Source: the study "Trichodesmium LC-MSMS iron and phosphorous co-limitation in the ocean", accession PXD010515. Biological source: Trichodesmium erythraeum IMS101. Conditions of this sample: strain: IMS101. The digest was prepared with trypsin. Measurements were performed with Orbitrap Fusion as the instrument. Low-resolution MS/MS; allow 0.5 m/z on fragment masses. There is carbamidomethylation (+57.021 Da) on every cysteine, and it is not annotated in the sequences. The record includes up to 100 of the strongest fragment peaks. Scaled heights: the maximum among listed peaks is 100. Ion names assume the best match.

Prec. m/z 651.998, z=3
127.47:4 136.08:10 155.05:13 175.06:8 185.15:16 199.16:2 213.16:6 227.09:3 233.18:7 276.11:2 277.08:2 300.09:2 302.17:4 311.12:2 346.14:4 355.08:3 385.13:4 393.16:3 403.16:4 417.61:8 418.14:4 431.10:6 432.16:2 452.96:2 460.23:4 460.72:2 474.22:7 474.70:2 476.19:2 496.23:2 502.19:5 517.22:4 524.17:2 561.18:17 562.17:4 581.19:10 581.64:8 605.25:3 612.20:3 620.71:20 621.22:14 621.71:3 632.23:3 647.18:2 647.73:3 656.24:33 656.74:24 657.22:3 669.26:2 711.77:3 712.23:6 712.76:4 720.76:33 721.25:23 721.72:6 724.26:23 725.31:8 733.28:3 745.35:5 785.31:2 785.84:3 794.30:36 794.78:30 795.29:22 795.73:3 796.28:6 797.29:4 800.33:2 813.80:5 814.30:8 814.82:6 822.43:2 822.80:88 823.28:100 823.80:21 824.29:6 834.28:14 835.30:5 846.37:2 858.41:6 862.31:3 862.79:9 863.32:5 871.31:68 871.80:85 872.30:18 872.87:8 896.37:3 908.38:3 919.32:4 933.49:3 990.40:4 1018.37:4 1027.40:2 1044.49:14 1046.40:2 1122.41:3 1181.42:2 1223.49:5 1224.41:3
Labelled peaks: -
Interpretation: not identified
Neutral mass: 1952.972 Da